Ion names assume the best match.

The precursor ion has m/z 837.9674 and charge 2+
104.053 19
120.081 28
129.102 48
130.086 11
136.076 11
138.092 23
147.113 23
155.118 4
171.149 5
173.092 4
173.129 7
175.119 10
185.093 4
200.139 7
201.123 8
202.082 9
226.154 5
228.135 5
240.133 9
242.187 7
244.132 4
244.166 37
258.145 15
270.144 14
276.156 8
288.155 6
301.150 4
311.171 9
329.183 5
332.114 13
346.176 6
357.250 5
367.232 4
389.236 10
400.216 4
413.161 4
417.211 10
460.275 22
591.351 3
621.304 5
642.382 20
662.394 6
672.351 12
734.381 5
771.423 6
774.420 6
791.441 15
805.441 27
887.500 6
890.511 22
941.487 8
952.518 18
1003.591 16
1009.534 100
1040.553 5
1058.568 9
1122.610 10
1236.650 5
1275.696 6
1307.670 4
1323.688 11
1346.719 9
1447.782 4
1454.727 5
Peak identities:
- imm M, 104.053
- imm F, 120.081
- a2, 129.102
- y1-NH3, 130.086
- y1, 147.113
- y2-H2O, 226.154
- b3-H2O, 240.133
- y2, 244.166
- b3, 258.145
- b4-H2O, 311.171
- b4, 329.183
- y3, 357.250
- b5, 400.216
- y7, 774.420
- y8, 887.500
Candidates, best first:
- GVTAAFQILANMTIPK: 99%
Mods: none; Elemental formula: C76H127N19O21S; Calculated monoisotopic mass: 1673.9175 Da; Backbone bonds with an ion: 8 of 15; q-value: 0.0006; Protein: Penicillin V acylase (yxeI, P54948); Protein positions: 247-262; Residues the ladder does not order: G1-T3, F6-I8, A10-T13

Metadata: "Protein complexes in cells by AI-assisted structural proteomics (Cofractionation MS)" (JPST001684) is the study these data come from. The sample was sourced from Bacillus subtilis subsp. subtilis str. 168. Sample details: strain: 168. Proteolytic enzyme: trypsin. Instrument used: Q Exactive.